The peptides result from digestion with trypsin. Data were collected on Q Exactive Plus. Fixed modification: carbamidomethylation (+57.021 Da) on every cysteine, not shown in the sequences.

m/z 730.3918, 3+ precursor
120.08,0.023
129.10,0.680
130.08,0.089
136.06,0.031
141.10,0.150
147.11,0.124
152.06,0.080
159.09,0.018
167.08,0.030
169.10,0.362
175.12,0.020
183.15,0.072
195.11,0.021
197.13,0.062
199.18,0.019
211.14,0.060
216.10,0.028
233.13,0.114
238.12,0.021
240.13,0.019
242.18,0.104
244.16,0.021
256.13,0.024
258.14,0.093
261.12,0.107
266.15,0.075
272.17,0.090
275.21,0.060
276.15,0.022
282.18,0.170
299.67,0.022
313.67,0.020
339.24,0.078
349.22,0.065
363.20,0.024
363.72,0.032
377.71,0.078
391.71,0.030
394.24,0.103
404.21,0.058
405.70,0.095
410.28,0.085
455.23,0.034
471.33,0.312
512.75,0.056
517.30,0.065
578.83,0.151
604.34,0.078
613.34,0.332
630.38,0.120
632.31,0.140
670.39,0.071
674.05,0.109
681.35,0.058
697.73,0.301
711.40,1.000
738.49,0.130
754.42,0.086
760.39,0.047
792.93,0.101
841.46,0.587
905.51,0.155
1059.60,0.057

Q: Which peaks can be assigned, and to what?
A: 147.11 [y1] | 276.15 [y2] | 404.21 [y3] | 517.30 [y4] | 630.38 [y5] | 1059.60 [y9] | 578.83 [y10++] | 760.39 [y13++] | 169.10 [b2] | 282.18 [b3] | 410.28 [b4] | 670.39 [b6] | 129.10 [y1-H2O] | 258.14 [y2-H2O] | 613.34 [y11-H3PO4++] | 711.40 [y13-H3PO4++] | 792.93 [y14-H3PO4++] | 841.46 [y15-H3PO4++] | 905.51 [y16-H3PO4++] | 197.13 [b4-NH3++] | 141.10 [a2] | 697.73 [p-H3PO4+++] | 183.15 [internal PL-CO] | 211.14 [internal PL] | 233.13 [internal PY-CO] | 242.18 [internal LK] | 261.12 [internal PY] | 339.24 [internal PLK]

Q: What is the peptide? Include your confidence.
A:
- APLKPYPVS(ph)PSDKVLIQEK (confidence 99%)